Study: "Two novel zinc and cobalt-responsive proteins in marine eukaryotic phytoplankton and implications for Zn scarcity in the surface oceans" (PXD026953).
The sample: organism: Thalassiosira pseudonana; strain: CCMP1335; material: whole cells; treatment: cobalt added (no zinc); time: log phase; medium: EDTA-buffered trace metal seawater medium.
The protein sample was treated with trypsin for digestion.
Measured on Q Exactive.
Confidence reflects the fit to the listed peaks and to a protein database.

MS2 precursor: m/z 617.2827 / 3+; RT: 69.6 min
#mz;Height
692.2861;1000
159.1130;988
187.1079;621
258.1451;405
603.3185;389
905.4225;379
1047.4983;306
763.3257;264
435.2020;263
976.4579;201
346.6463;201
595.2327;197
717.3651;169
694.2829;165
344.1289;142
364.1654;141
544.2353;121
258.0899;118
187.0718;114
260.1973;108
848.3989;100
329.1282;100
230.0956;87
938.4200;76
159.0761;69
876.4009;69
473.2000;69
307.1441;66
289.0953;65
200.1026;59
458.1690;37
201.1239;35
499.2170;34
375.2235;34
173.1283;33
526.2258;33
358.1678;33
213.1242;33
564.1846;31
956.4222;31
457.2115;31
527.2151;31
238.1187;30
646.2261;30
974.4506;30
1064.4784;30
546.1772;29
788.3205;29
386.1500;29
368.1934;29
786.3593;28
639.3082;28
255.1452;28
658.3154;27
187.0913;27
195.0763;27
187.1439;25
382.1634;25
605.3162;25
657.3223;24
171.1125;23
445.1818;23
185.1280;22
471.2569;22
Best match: ADGSNVLETSLAPC[Carbamidomethyl]AGC[Carbamidomethyl]K, probability 99%
Modified residues: carbamidomethylation on C14 and carbamidomethylation on C17 | Molecular formula: C74H124N22O29S2 | Calculated monoisotopic mass: 1848.8346 Da | Explained intensity: 37% | Backbone bonds with an ion: 11 of 17 | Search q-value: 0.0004 | Protein: Uncharacterized protein (THAPSDRAFT_25918, B8BQH4) | Location: 71-88 | Order not fixed by the main ion series: A1-D2, G3-V6, T9-S10, C17-K18
Identified fragments:
307.1441 → y2
364.1654 → y3
435.2020 → y4
595.2327 → y5
692.2861 → y6
346.6463 → y6(2+)
763.3257 → y7
382.1634 → y7(2+)
876.4009 → y8
1064.4784 → y10
187.0718 → b2
544.2353 → b6
657.3223 → b7
786.3593 → b8
974.4506 → b10
526.2258 → b6-H2O
527.2151 → b6-NH3
639.3082 → b7-H2O
956.4222 → b10-H2O
159.0761 → a2
289.0953 → int. C[Carbamidomethyl]AG
329.1282 → int. APC[Carbamidomethyl]
386.1500 → int. PC[Carbamidomethyl]AG
546.1772 → int. PC[Carbamidomethyl]AGC[Carbamidomethyl]